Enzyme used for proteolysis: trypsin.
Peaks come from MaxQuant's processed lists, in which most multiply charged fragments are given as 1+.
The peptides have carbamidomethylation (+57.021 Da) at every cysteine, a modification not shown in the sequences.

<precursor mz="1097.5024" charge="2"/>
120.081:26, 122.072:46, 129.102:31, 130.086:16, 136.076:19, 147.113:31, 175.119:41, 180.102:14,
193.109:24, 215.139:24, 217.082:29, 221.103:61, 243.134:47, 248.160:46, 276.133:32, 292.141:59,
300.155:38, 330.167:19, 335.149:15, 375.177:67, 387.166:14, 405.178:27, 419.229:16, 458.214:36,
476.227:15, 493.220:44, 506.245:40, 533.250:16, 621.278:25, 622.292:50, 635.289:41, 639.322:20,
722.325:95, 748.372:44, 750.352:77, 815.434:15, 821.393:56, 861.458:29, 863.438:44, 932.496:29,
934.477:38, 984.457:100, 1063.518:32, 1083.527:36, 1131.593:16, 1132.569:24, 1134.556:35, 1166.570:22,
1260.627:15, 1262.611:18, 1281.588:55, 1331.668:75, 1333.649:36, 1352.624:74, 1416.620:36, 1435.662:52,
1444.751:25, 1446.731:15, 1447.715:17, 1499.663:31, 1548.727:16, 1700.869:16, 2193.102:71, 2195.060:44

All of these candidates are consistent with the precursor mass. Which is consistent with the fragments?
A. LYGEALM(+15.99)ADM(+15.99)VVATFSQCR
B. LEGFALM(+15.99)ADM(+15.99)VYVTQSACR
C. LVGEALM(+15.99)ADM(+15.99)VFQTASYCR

Candidate B. Matched b and y ions: 2 for A, 11 for B and 2 for C.

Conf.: 99%
What each peak is: y1 = 175.119, y2 = 335.149, y4 = 493.220, y5 = 621.278, y6 = 722.325, y7 = 821.393, y8 = 984.457, y9 = 1083.527, y12 = 1416.620, b2 = 243.134, b3 = 300.155, y10-CH4SO = 1166.570, y11-CH4SO = 1281.588, y12-CH4SO = 1352.624, y13-CH4SO = 1499.663, a2 = 215.139, internal GFA = 276.133, internal EGFA = 405.178, imm. F = 120.081, imm. Y = 136.076